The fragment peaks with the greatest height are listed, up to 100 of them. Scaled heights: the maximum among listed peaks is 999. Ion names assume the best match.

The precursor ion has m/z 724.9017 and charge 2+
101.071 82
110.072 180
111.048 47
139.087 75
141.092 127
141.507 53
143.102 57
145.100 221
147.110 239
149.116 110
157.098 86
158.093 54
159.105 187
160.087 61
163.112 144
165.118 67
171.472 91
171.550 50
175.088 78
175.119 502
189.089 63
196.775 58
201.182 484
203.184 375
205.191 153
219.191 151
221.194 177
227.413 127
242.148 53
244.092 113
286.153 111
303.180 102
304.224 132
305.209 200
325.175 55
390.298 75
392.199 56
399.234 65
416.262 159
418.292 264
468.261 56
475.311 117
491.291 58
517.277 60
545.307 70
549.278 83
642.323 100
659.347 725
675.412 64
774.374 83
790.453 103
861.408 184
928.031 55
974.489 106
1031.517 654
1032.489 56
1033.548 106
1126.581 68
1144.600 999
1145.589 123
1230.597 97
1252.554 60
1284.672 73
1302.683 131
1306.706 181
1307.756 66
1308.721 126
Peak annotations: {"y1 +R": 175.119, "y2 +Q": 303.180, "y3 +I": 416.262, "y4 +E": 545.307, "y5 +N": 659.347, "y6 +D": 774.374, "y7 +S": 861.408, "y8 +L": 974.489, "y9 +G": 1031.517, "b1 +(itraq8)-L": 418.292, "b5": 790.453, "b7 +NE": 1033.548, "y1-NH3": 158.093, "y2-NH3": 286.153, "y3-NH3": 399.234, "y5-NH3": 642.323, "a1": 390.298, "imm Q": 101.071}
Proposed peptides:
1. (itraq8)-LGLSDNEIQR	99%
Modifications: an iTRAQ 8-plex tag on the N-terminus
Precursor mass error: -3.4 ppm
Intensity explained: 35%
Bonds covered: 9 of 9
Order not fixed by the main ion series: none

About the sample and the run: The sample was taken from Capra hircus. Sample conditions: strain: Anhui white goat; material: ovary; itraq mix: prepubertal and pubertal ovaries. Proteolysis was carried out with trypsin. Measurements were performed with Q Exactive HF as the instrument.